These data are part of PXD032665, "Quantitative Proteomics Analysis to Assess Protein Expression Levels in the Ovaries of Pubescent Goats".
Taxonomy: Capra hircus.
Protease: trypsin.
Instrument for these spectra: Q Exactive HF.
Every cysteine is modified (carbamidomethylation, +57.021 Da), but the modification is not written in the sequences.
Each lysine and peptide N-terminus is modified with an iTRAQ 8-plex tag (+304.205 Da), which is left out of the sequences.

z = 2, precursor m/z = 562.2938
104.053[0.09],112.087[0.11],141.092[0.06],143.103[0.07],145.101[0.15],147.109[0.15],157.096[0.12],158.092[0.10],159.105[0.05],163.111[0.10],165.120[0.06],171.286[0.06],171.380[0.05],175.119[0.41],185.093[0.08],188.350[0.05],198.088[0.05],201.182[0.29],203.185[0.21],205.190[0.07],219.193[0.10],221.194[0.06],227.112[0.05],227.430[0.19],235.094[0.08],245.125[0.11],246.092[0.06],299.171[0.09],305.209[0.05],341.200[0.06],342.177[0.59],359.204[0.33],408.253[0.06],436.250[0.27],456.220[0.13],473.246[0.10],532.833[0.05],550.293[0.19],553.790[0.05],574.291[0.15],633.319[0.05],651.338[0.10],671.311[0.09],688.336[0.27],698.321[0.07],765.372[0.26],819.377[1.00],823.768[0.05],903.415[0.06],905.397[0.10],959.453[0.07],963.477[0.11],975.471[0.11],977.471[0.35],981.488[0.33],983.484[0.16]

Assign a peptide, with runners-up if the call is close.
{"MNTNPSR": "probable, 90%"}

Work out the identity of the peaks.
| m/z | ion |
|---|---|
| 342.177 | y3-NH3 |
| 175.119 | y1 |
| 359.204 | y3 |
| 436.250 | b1 |
| 688.336 | y6 |
| 765.372 | b4 |
| 550.293 | b2 |
| 574.291 | y5 |
| 456.220 | y4-NH3 |
| 245.125 | y2-NH3 |
| 112.087 | immonium R-NH3 |
| 651.338 | b3 |
| 158.092 | y1-NH3 |
| 473.246 | y4 |
| 104.053 | immonium M |
| 671.311 | y6-NH3 |
| 408.253 | a1 |
| 305.209 | intact tag |
| 553.790 | p-NH3^2+ |
| 633.319 | b3-H2O |